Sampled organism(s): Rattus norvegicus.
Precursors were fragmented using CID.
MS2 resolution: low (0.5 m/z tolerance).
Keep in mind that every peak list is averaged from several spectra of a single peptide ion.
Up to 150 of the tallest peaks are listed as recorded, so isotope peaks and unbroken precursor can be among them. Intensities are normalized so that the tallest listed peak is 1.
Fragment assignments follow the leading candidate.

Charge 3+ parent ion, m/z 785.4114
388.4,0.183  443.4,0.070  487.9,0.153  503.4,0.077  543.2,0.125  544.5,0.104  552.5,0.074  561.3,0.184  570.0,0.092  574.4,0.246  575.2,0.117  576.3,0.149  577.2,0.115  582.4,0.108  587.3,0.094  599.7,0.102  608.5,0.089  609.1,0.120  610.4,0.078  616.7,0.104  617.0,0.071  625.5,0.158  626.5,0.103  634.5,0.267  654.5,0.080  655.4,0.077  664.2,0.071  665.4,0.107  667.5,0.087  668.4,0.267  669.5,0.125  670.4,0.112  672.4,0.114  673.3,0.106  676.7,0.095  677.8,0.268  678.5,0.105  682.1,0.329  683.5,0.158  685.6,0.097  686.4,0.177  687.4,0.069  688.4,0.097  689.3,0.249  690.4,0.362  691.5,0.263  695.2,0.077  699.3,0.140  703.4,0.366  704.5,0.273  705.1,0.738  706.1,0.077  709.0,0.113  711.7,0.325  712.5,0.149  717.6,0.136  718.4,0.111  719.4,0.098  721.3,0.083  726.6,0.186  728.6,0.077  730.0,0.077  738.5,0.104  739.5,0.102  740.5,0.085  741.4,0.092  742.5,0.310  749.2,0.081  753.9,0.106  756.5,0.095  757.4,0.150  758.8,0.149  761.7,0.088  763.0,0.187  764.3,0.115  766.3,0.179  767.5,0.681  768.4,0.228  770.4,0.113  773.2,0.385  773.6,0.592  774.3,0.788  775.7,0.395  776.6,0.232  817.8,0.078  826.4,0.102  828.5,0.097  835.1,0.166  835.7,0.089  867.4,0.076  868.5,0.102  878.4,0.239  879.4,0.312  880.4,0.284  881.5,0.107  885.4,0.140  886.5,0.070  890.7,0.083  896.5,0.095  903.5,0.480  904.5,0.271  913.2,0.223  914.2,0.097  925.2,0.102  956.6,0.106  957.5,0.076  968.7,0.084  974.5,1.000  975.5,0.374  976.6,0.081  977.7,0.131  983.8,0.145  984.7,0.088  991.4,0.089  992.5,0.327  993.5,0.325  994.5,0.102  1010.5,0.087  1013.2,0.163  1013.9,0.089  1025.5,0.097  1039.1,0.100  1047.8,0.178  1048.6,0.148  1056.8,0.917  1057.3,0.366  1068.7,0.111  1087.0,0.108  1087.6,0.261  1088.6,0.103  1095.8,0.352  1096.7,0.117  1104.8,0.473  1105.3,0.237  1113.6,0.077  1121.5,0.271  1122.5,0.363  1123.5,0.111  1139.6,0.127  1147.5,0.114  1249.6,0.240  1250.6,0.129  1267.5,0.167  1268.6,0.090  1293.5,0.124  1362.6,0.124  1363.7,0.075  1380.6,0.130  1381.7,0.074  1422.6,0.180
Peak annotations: 388.4 y3, 503.4 y4, 544.5 y10^2, 574.4 y5, 608.5 y11^2, 634.5 b11^2, 686.4 b6 or y6-NH3, 703.4 y6, 705.1 y19^3, 726.6 b13^2, 730.0 y13^2, 742.5 y20^3, 774.3 y7, 835.1 y15^2, 896.5 b8, 903.5 y8, 904.5 y8 iso1, 913.2 y16^2, 974.5 y9, 975.5 y9 iso1, 977.7 y17^2, 992.5 b9-H2O, 1010.5 b9, 1013.2 y18^2, 1056.8 y19^2, 1087.6 y10, 1088.6 y10 iso1, 1104.8 b20^2, 1139.6 b10, 1267.5 b11, 1268.6 b11 iso1, 1380.6 b12, 1381.7 b12 iso1
Sequences that fit: {"ELSAERPLNEQIAEAEADKIK": 0.99}
Molecular formula: C100H168N28O37
Intensity explained: 34%
Protein: Secretogranin-3 (Scg3, P47868)
Position in protein: 38-58